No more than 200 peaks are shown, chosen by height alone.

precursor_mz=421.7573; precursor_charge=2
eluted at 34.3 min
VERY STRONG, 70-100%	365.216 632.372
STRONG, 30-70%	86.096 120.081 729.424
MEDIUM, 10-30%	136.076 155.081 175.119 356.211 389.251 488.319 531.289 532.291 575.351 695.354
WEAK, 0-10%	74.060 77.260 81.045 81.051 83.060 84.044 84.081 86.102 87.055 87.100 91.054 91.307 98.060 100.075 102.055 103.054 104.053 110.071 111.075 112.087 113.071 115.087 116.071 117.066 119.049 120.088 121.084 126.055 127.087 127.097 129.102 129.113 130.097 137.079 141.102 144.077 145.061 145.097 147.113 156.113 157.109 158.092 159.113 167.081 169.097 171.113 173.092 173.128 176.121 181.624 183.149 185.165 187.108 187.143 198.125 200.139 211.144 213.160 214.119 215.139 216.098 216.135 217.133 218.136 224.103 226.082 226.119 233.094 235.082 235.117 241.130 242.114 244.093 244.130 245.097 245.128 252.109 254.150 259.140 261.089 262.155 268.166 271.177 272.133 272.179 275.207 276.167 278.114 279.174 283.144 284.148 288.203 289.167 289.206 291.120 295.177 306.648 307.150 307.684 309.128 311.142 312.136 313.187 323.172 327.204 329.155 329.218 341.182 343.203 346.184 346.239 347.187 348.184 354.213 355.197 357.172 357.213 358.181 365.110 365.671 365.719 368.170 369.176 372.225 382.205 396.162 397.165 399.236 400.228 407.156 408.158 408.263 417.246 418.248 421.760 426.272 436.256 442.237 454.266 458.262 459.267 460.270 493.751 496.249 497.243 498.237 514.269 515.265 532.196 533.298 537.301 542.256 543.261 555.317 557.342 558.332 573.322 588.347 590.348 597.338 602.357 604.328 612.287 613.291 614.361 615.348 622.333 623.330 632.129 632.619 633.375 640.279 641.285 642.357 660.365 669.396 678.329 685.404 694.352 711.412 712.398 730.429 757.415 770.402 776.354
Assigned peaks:
74.06 → imm T
86.10 → imm L/I
87.10 → imm L/I M+1
112.09 → imm R-NH3
117.07 → internal GS-CO
127.09 → internal PG-CO
129.11 → imm R
145.06 → internal GS
155.08 → internal PG
157.11 → y1-H2O
158.09 → y1-NH3
159.11 → internal SV-CO
169.10 → internal SV-H2O
175.12 → y1
176.12 → y1 M+1
183.15 → a2
185.17 → internal VI-CO
187.11 → internal SV
187.14 → internal IT-CO
211.14 → b2
213.16 → internal VI
215.14 → internal IT
224.10 → internal PGS-H2O
226.12 → internal GSV-H2O
242.11 → internal PGS
244.13 → internal GSV
259.14 → y2-NH3
268.17 → b3
276.17 → y2
279.17 → y5-H2O++
307.68 → y6-H2O++
327.20 → a4
341.18 → internal PGSV
355.20 → b4
356.21 → y7-H2O++
357.21 → internal GSVI
365.22 → y7++
365.72 → y7++ M+1
372.23 → y3-NH3
389.25 → y3
421.76 → p++
426.27 → a5
436.26 → b5-H2O
454.27 → b5
488.32 → y4
555.32 → internal PGSVIT
557.34 → y5-H2O
575.35 → y5
614.36 → y6-H2O
615.35 → y6-NH3
632.37 → y6
633.38 → y6 M+1
711.41 → y7-H2O
712.40 → y7-NH3
729.42 → y7
730.43 → y7 M+1
Top candidate: IPGSVITR
Chance of being right: 99%
PTMs: none; Monoisotopic mass: 841.5022 Da; Matched intensity: 67%; Bond coverage: 7 of 7; Order not shown by the fragments: none

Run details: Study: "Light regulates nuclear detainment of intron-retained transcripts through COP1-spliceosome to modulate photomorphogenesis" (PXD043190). Sample from Arabidopsis thaliana. The sample: genotype: DCS2 overexpression (YFP tag); treatment: immunoprecipitation bait DCS2 (YFP tag). Digestion enzyme: trypsin. Acquired on Orbitrap Fusion with HCD.